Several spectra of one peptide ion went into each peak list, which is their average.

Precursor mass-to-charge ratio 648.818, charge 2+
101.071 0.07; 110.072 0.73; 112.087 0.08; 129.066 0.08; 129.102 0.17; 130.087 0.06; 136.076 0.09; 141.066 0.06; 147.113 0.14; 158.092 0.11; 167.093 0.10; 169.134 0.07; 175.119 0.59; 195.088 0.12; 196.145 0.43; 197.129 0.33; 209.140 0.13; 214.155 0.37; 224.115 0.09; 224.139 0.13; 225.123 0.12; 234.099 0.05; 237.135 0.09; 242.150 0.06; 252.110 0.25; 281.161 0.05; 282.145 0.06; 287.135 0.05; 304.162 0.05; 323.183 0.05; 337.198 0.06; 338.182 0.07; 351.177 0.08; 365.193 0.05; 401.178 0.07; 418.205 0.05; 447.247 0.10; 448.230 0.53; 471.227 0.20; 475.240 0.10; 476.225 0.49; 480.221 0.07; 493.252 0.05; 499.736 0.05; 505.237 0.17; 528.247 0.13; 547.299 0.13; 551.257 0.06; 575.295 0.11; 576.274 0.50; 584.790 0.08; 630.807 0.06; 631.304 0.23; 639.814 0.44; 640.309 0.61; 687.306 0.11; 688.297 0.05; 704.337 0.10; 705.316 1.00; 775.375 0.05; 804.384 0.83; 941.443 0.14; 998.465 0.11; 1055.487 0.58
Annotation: y1+ +R 175.119; y2+ +E 304.162; y3+ +N 418.205; y4+ +S 505.237; y5+ +A 576.274; y6+ +E 705.316; y7+ +V 804.384; y8+ +H 941.443; y8++ 471.227; y9+ +G 998.465; y9++ 499.736; y10+ +G 1055.487; y10++ 528.247; y11++ +L 584.790; b2+ +QL 242.150; b5+ +GGH 493.252; y1-NH3+ 158.092; y2-NH3+ 287.135; y3-NH3+ 401.178; y6-H2O+ 687.306; b2-H2O+ 224.139; b2-NH3+ 225.123; b3-H2O+ 281.161; b3-NH3+ 282.145; b4-H2O+ 338.182; b5-H2O+ 475.240; b5-NH3+ 476.225; b6-NH3+ 575.295; b7-NH3+ 704.337; b8-NH3+ 775.375; a1+ 101.071; a2+ 214.155; precursor-H2O++ 639.814; precursor-NH3++ 640.309; internal GH-CO 167.093; internal GH 195.088; internal HV-CO 209.140; internal HV 237.135; internal GGH 252.110; internal GGHV 351.177; internal LGGH 365.193; H immonium 110.072; R-NH3 immonium 112.087; y6-H2O+ M+1 688.297
Leading candidate: QLGGHVEASNER 0.99
Modifications: none; Molecular formula: C52H85N19O20; Theoretical neutral mass: 1295.6218 Da; Matched intensity: 77%; Protein's organism: Escherichia coli

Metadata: The sample was taken from Escherichia coli. Fragment ions were generated by HCD.